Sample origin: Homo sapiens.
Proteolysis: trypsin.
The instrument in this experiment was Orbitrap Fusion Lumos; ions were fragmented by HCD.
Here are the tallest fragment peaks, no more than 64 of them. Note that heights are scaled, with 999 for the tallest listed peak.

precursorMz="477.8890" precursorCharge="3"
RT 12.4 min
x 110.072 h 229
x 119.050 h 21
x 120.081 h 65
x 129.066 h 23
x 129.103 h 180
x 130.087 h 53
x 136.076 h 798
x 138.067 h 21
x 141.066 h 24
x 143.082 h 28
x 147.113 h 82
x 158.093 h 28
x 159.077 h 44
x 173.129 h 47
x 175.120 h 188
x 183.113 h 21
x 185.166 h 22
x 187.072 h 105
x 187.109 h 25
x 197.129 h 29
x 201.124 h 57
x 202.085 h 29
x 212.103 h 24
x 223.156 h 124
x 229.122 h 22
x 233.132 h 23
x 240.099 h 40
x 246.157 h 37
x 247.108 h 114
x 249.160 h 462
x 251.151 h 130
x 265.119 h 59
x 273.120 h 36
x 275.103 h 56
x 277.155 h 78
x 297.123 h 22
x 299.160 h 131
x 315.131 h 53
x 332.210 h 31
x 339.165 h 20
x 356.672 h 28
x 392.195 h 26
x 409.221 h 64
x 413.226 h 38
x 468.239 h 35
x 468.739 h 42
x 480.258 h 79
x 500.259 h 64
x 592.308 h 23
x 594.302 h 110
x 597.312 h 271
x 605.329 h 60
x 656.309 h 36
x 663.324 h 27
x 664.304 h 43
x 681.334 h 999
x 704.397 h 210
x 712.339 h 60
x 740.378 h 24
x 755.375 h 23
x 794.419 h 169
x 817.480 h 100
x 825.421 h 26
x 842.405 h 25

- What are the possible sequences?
    EYGEQIDPSTHR (prob. 99%)

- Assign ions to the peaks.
  110.07 imm(H), 136.08 imm(Y), 158.09 y(1)-NH3, 175.12 y(1), 265.12 a(2), 275.10 b(2)-H2O, 297.12 int GEQ-H2O, 299.16 y(5)++, 315.13 int GEQ, 356.67 y(6)++, 413.23 y(3), 468.24 y(8)-H2O++, 500.26 y(4), 597.31 y(5), 712.34 y(6), 825.42 y(7)

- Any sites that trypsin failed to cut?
  Missed sites: 0.

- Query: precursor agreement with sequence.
  theoretical_mz=477.8882; error=+1.8 ppm.

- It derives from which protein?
  Protein canopy homolog 2 (CNPY2, Q9Y2B0), residues 91 to 102.